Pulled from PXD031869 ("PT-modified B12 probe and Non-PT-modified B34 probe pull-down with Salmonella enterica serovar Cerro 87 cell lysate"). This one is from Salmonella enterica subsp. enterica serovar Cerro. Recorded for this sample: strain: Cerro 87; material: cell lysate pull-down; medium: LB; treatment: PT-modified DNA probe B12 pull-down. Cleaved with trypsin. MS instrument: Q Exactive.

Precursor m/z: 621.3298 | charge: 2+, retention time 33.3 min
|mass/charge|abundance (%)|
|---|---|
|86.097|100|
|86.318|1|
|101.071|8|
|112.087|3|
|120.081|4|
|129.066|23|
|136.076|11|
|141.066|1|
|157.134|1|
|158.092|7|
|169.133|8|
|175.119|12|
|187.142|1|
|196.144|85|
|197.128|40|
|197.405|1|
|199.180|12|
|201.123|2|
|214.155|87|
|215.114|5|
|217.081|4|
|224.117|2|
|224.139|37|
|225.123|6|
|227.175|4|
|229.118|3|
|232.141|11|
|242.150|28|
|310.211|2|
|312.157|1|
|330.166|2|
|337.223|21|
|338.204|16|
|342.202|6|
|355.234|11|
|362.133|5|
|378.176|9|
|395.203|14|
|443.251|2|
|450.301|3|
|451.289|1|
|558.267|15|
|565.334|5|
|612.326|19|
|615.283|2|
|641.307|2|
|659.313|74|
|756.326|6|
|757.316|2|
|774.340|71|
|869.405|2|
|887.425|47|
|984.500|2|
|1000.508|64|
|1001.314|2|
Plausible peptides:
* QILLDTYYGR (0.99)
Modifications: none
Chemical formula: C57H88N14O17
Cleavages seen: 8 of 9
Measured neutral mass: 1240.645 Da
Order not shown by the fragments: Q1-I2
Marked peaks: 86.10 (L/I immonium) | 101.07 (a1) | 112.09 (R-17 immonium) | 136.08 (Y immonium) | 158.09 (y1-17) | 175.12 (y1) | 199.18 (internal IL-28) | 201.12 (internal LD-28) | 214.16 (a2) | 215.11 (y2-17) | 217.08 (internal DT) | 224.14 (b2-18) | 225.12 (b2-17) | 227.18 (internal IL) | 229.12 (internal LD) | 232.14 (y2) | 242.15 (b2) | 312.16 (internal LDT-18) | 330.17 (internal LDT) | 337.22 (b3-18) | 338.20 (b3-17) | 342.20 (internal LLD) | 355.23 (b3) | 378.18 (y3-17) | 395.20 (y3) | 443.25 (internal LLDT) | 451.29 (b4-17) | 558.27 (y4) | 565.33 (b5-18) | 612.33 (p-18^2) | 641.31 (y5-18) | 659.31 (y5) | 756.33 (y6-18) | 757.32 (y6-17) | 774.34 (y6) | 887.43 (y7) | 1000.51 (y8)